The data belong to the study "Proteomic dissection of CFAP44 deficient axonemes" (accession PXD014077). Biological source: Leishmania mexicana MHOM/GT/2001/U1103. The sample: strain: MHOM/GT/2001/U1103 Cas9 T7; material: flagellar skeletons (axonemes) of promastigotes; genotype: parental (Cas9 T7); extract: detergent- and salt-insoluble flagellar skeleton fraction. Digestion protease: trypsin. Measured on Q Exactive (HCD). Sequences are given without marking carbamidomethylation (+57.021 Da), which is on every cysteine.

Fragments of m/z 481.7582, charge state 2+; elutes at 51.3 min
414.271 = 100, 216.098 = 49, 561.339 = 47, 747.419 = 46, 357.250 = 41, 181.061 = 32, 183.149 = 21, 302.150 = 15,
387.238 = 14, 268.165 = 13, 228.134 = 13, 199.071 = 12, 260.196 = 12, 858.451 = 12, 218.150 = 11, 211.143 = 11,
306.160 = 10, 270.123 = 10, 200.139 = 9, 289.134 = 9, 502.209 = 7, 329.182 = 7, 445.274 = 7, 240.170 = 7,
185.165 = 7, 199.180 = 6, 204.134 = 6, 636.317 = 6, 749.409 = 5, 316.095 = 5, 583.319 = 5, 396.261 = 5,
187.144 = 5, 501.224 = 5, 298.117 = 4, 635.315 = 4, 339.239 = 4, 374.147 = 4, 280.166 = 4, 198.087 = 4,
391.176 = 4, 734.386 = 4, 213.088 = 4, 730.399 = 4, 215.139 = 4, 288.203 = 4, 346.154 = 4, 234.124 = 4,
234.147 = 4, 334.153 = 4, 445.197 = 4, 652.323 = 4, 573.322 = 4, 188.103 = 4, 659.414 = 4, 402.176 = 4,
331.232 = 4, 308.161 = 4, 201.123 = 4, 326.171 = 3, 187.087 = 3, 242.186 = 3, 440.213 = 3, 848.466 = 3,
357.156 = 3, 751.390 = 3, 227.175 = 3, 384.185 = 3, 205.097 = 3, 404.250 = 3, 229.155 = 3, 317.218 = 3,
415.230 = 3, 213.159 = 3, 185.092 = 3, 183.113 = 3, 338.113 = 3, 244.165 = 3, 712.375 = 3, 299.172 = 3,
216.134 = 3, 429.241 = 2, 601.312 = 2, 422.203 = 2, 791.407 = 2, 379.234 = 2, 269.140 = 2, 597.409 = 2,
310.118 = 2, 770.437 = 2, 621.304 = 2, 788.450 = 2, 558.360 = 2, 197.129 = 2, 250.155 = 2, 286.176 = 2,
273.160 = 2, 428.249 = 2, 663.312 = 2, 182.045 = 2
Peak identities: 260.196 = y2, 357.250 = y3, 414.271 = y4, 561.339 = y5, 747.419 = y6, 216.098 = b2, 402.176 = b3, 242.186 = y2-H2O, 339.239 = y3-H2O, 396.261 = y4-H2O, 730.399 = y6-NH3, 858.451 = y7-NH3, 198.087 = b2-H2O, 199.071 = b2-NH3, 188.103 = a2, 183.149 = internal PL-CO, 205.097 = internal FG, 211.143 = internal PL, 268.165 = internal GPL, 302.150 = internal FGP, 306.160 = internal WF-CO, 334.153 = internal WF, 391.176 = internal WFG
Candidate: SQWFGPLK
Match probability: 99%
Modified residues: none
Molecular formula: C47H67N11O11
Error: -0.3 ppm
Share of listed intensity explained: 55%
Bond coverage: 5 of 7
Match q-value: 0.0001
Precursor neutral mass: 961.502 Da
Order not shown by the fragments: S1-Q2, L7-K8